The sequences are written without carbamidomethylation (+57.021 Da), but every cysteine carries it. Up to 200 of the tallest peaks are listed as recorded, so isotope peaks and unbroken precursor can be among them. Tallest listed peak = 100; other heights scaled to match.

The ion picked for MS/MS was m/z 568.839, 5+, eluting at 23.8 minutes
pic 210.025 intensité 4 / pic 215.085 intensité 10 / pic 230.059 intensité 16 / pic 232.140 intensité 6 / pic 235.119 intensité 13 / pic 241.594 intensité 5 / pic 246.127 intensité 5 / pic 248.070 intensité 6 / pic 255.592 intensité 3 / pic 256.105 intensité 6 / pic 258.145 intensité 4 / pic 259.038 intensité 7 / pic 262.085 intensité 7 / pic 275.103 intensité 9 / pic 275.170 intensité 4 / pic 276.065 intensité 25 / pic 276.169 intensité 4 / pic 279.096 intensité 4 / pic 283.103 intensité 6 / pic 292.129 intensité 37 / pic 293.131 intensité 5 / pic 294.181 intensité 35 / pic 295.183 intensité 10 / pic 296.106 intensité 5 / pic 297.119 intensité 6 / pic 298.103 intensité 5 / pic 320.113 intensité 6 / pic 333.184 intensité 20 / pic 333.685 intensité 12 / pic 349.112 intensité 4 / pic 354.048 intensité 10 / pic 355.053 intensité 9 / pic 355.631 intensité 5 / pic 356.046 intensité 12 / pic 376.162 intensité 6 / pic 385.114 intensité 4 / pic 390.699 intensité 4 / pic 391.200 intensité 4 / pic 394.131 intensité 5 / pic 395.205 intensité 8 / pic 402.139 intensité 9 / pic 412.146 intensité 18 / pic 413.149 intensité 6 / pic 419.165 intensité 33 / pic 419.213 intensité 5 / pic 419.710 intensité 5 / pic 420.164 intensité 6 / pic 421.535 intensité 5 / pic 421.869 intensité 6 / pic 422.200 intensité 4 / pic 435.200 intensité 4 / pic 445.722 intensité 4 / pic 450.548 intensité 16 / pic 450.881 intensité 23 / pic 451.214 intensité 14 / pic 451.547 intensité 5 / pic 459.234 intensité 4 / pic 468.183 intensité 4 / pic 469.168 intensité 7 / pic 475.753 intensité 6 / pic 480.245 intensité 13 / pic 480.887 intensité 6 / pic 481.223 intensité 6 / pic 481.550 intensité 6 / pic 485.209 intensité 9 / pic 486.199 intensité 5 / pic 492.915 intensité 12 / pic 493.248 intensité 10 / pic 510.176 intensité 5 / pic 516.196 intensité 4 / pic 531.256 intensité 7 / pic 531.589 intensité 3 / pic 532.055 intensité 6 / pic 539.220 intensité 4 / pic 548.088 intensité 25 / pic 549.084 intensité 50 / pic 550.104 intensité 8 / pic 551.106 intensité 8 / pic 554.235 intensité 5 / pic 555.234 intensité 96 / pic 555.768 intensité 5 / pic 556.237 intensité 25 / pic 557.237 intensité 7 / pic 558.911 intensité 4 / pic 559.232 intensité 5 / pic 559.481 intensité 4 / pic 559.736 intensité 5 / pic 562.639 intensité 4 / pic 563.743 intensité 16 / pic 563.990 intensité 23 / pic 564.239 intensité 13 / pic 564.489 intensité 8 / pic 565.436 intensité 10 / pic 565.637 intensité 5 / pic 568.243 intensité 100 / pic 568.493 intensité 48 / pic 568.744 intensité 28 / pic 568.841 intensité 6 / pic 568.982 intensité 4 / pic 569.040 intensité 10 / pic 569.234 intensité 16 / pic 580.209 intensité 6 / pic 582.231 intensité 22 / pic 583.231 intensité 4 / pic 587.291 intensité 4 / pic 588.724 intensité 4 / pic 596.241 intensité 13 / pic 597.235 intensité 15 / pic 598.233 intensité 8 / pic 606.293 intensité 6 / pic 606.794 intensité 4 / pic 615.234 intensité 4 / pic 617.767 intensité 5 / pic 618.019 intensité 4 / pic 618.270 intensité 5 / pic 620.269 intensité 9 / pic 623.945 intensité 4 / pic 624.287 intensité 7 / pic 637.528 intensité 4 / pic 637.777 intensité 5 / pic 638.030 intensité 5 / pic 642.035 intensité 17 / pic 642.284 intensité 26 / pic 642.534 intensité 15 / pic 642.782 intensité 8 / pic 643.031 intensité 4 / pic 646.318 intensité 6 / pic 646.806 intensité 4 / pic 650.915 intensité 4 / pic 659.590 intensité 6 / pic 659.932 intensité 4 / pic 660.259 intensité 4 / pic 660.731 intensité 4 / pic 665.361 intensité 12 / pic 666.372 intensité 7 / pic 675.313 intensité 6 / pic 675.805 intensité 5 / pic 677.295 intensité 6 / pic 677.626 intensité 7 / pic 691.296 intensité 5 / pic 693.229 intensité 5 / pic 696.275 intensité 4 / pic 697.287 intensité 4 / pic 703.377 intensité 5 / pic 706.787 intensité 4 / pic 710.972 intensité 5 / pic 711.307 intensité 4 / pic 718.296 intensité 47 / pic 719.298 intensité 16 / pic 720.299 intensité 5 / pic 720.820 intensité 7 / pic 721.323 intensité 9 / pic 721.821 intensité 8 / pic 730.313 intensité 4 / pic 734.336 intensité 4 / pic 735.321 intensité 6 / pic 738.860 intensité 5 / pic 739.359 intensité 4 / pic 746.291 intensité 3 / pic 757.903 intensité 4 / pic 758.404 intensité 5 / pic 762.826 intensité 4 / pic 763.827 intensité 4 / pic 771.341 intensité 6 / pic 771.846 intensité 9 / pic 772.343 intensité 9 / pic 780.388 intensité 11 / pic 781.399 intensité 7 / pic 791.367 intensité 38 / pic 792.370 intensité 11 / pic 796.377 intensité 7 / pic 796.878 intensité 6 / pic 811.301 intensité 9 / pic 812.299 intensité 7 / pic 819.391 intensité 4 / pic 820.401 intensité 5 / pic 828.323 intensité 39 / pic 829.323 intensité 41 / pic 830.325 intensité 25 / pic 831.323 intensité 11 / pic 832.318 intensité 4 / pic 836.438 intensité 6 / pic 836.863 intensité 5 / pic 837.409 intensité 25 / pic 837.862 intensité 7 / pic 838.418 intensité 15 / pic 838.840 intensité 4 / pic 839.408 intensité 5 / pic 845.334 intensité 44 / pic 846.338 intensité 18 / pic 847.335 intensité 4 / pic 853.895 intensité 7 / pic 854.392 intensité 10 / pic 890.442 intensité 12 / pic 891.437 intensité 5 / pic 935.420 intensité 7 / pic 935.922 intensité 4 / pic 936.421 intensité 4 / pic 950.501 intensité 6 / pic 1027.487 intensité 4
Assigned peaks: 248.070 a2; 255.592 b4++; 258.145 y2-NH3; 275.170 y2; 276.065 b2; 320.113 b5++; 355.631 b6++; 445.722 y7++; 459.234 y3-H2O; 492.915 y12+++; 493.248 y12+++ 13C; 510.176 b4; 531.256 y13+++; 531.589 y13+++ 13C; 565.436 precursor-NH3^5; 565.637 precursor-NH3^5 13C; 568.841 precursor^5; 569.040 precursor^5 13C; 587.291 y4-H2O; 623.945 y15+++; 646.318 y10++; 650.915 b16+++; 677.295 y16+++; 677.626 y16+++ 13C; 710.972 y17+++; 711.307 y17+++ 13C; 734.336 y5; 738.860 y12++; 739.359 y12++ 13C; 791.367 y6; 792.370 y6 13C; 796.377 y13++; 796.878 y13++ 13C; 811.301 b7; 812.299 b7 13C; 853.895 y14++; 854.392 y14++ 13C; 890.442 y7; 935.420 y15++; 935.922 y15++ 13C; 936.421 y15++ 13C2; 1027.487 y8
Candidates:
* CDPHEATCYDDGKTYHVGEQW[Oxidation]QK - very low, 35%
Measured neutral mass: 2839.159 Da

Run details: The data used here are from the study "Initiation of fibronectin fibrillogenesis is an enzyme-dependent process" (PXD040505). Sampled organism(s): Homo sapiens. For digestion, trypsin was used. The fragments were produced by HCD.